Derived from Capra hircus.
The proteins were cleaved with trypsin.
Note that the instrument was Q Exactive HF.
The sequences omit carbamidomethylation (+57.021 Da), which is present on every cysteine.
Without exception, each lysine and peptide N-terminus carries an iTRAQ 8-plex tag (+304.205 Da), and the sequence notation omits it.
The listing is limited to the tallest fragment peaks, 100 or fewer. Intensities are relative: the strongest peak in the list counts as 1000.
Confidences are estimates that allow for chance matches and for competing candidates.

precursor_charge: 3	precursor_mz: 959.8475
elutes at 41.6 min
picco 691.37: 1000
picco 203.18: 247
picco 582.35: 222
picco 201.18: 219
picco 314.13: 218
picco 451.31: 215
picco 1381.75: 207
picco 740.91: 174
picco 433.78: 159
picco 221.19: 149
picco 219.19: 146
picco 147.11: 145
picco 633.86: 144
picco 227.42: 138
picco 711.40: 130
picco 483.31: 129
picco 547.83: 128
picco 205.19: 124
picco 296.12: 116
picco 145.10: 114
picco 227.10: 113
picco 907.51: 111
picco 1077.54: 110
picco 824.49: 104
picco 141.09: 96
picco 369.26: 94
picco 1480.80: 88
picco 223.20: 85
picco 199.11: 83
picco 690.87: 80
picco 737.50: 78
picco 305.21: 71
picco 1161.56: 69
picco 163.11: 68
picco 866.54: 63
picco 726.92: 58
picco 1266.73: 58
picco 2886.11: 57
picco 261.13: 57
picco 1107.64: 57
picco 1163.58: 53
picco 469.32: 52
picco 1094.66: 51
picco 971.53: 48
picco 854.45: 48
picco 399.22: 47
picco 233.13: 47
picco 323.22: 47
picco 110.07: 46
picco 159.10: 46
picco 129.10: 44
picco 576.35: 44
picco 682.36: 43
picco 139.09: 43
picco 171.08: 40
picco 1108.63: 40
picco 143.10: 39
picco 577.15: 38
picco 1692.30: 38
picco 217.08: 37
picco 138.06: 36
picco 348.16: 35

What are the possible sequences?
KEVEGDDVPESIM[Oxidation]LEMK (secure, 99%)

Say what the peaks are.
451.31 = y1+ | 582.35 = y2+ | 711.40 = y3+ | 824.49 = y4+ | 971.53 = y5+ | 737.50 = b1+ | 369.26 = b1++ | 866.54 = b2+ | 433.78 = b2++ | 483.31 = b3++ | 1094.66 = b4+ | 547.83 = b4++ | 576.35 = b5++ | 1266.73 = b6+ | 633.86 = b6++ | 1381.75 = b7+ | 691.37 = b7++ | 1480.80 = b8+ | 740.91 = b8++ | 907.51 = y5-CH4SO+ | 1107.64 = y7-CH4SO+ | 690.87 = y9-NH3++ | 682.36 = b7-H2O++ | 199.11 = PE-CO internal | 227.10 = PE internal | 261.13 = IM[Oxidation] internal | 296.12 = PES-H2O internal | 314.13 = PES internal